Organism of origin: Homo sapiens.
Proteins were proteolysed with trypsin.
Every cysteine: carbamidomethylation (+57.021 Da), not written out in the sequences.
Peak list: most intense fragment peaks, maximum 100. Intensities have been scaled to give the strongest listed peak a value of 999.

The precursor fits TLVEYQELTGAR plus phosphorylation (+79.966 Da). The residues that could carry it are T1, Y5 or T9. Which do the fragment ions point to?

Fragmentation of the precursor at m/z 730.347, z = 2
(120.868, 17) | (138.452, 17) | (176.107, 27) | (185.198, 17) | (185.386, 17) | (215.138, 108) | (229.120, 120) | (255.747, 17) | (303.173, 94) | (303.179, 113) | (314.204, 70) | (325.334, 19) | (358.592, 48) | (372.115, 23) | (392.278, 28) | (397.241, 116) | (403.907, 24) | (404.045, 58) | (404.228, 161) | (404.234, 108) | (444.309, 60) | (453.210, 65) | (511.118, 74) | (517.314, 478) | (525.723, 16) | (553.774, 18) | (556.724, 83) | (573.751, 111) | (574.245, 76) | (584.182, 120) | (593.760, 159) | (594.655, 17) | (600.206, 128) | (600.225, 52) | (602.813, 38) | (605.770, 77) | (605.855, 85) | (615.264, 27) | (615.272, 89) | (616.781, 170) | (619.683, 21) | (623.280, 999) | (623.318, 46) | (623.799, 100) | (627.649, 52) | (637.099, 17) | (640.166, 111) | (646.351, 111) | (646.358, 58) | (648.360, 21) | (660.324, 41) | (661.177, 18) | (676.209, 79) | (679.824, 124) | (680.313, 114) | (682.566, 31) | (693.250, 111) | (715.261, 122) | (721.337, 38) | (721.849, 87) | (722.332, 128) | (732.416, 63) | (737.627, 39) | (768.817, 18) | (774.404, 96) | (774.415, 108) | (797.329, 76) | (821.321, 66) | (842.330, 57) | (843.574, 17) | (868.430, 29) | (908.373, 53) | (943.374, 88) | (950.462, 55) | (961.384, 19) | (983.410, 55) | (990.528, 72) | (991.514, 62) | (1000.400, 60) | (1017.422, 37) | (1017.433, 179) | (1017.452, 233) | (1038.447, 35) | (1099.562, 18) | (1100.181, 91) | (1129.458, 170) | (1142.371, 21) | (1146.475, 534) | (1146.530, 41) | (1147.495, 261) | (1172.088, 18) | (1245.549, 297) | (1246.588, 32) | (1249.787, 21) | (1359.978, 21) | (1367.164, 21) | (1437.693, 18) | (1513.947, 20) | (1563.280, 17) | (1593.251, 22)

Placement on Y5 fits y10^2 at 623.280, y9 at 1146.475 and y10 at 1245.549; placement on T1 does not. The modification must be on Y5, not on T9, to fit y4 at 404.228, y5 at 517.314 and y6 at 646.351. Position of the modification: Y5. Written out: TLVEY(+79.97)QELTGAR.

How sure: 0.99
Assigned peaks: b2 = 215.138 | internal-VE = 229.120 | y3 = 303.179 | b3 = 314.204 | y4 = 404.228 | y5 = 517.314 | y9^2 = 573.751 | internal-VEY(+79.97)Q = 600.206 | y10^2 = 623.280 | y6 = 646.351 | y11^2 = 679.824 | prec-H2O^2 = 721.337 | y7 = 774.415 | b7 = 943.374 | y8-NH3 = 1000.400 | y8 = 1017.433 | b8-H2O = 1038.447 | y9-NH3 = 1129.458 | y9 = 1146.475 | y10 = 1245.549